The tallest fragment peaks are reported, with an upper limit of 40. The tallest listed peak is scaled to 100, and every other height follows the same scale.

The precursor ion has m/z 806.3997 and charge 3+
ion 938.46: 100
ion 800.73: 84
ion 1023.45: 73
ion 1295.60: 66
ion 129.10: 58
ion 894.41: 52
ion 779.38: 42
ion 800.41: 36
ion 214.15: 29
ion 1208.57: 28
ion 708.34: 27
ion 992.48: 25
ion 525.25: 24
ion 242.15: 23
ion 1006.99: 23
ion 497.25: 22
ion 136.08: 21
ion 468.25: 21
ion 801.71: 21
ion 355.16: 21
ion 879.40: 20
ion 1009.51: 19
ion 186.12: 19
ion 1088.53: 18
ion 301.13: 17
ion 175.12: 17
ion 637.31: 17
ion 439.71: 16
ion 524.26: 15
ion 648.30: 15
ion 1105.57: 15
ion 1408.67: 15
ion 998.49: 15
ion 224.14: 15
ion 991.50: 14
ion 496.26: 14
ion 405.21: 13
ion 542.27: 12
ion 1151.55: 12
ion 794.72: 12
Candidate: not identified
Neutral mass: 2416.177 Da

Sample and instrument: Proteins were subjected to digestion with trypsin. The spectra were recorded on Q Exactive HF.